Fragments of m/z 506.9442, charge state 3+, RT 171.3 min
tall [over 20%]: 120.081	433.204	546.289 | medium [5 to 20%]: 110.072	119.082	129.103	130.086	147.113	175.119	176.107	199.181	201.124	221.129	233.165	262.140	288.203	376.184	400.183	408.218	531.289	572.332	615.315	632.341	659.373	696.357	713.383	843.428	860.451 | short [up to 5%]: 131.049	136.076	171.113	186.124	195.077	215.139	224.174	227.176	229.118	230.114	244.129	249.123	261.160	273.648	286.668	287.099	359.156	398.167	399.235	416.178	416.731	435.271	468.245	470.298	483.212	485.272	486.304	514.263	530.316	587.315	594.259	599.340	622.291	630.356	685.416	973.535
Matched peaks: F immonium at 120.081, y1-18 at 129.103, y1-17 at 130.086, y1 at 147.113, internal-IG at 171.113, internal-LI-28 at 199.181, a2 at 201.124, internal-LI at 227.176, b2 at 229.118, internal-FL-28 at 233.165, y2-18 at 244.129, internal-FL at 261.160, y2 at 262.140, y5^2 at 273.648, internal-GND at 287.099, y3-17 at 359.156, y3 at 376.184, internal-IGND at 400.183, y4-17 at 416.178, y4 at 433.204, b4 at 470.298, internal-KIEN at 485.272, y5 at 546.289, b5 at 599.340, y6 at 659.373, b6-17 at 696.357, b6 at 713.383, b7-17 at 843.428, b7 at 860.451, b8 at 973.535
Top candidate: DIKIENFLIGNDK (99%)
Modifications: none
Monoisotopic mass: 1517.8090 Da
Precursor error: +1.2 ppm
Share of listed intensity explained: 72%
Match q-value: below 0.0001
Taxon: Drosophila melanogaster
Order not shown by the fragments: D1-I2, K3-I4

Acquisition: Source organism: Drosophila melanogaster. Conditions of this sample: strain: S2R+; material: cells; genotype: control knockdown (lacZ dsRNA). Cleavage enzyme: trypsin. These are HCD spectra acquired on Q Exactive Plus.